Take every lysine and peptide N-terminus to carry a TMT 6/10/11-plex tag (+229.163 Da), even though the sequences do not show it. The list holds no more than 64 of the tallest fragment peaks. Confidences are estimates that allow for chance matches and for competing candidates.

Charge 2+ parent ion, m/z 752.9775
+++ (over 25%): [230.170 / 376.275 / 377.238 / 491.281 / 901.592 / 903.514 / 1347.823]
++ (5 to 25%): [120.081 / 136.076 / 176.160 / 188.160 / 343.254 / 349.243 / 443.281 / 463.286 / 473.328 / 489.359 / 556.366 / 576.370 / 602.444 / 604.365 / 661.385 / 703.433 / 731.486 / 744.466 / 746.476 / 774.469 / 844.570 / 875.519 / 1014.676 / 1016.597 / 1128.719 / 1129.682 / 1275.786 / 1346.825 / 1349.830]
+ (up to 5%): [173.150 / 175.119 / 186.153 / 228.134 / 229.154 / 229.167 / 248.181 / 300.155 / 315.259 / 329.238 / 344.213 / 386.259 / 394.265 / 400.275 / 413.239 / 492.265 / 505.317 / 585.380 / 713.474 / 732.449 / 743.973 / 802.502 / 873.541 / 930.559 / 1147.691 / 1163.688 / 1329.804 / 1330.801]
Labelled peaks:
376.275 y1
489.359 y2
602.444 y3
731.486 y4
844.570 y5
901.592 y6
1014.676 y7
1128.719 y8
377.238 b1
491.281 b2
604.365 b3
661.385 b4
774.469 b5
903.514 b6
1016.597 b7
1129.682 b8
713.474 y4-H2O
349.243 a1
463.286 a2
576.370 a3
746.476 a5
875.519 a6
743.973 prec-H2O 2+
744.466 prec-NH3 2+
228.134 internal-NI
300.155 internal-GLE
413.239 internal-IGLE
120.081 imm(F)
230.170 tag ion
Proposed sequence: FNIGLELLK (high)
Chemical formula: C66[13C]8H123N13[15N]2O17 | Calculated monoisotopic mass: 1503.9430 Da | Mass error: -1.7 ppm | Explained intensity: 74% | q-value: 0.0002 | Protein: Probable ubiquitin carboxyl-terminal hydrolase FAF (faf, P55824) | Organism: Drosophila melanogaster | Precursor neutral mass: 1503.940 Da

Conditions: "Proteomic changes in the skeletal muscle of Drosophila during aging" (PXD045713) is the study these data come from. Biological source: Drosophila melanogaster. Recorded for this sample: run type: fraction series; strain: w1118; material: thorax (skeletal muscle), male; mixed conditions: age 1 week and 8 weeks; fraction: 15. The protease used was trypsin. Tandem mass spectra were obtained on Orbitrap Fusion by means of HCD fragmentation.